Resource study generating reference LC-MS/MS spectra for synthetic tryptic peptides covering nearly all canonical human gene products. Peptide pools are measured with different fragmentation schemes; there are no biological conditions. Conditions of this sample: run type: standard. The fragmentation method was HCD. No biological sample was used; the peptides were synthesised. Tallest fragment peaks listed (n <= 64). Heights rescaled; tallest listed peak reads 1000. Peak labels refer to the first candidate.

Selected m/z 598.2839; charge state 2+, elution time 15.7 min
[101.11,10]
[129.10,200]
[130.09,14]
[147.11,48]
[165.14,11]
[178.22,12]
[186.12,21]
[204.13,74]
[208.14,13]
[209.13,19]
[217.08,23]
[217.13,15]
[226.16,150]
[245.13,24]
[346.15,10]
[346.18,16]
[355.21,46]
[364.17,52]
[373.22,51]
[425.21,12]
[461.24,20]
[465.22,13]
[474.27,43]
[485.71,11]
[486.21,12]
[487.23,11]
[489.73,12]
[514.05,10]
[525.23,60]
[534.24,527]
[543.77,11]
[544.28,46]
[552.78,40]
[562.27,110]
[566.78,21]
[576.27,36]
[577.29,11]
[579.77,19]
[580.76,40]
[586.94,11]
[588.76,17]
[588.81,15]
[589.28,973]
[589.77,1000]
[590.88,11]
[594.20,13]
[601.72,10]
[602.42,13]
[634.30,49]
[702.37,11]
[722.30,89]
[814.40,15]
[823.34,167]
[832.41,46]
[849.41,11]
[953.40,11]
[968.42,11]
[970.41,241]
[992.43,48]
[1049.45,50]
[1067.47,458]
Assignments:
ion	m/z
y(1)+	147.11
y(2)+	204.13
y(3)+	364.17
y(4)+	465.22
y(5)+	562.27
y(6)+	722.30
y(7)+	823.34
y(8)+	970.41
y(8)++	485.71
y(9)+	1067.47
y(9)++	534.24
b(2)+	226.16
b(3)+	373.22
b(4)+	474.27
b(5)+	634.30
b(7)+	832.41
b(8)+	992.43
b(9)+	1049.45
b(9)++	525.23
y(1)-H2O+	129.10
y(1)-NH3+	130.09
y(2)-H2O+	186.12
y(3)-H2O+	346.15
b(2)-H2O+	208.14
b(2)-NH3+	209.13
b(3)-H2O+	355.21
b(7)-H2O+	814.40
a(1)+	101.11
precursor-H2O++	589.28
precursor-NH3++	589.77
internal PF-CO	217.13
internal PF	245.13
internal PFT	346.18
y(8)++ 13C	486.21
Rank 1: KPFTC[+57.0215]PTC[+57.0215]GK [99%]
Monoisotopic mass: 1194.5526 Da | Error: +0.6 ppm | Matched intensity: 91% | Neutral mass: 1194.553 Da | Residues whose order the peaks leave open: none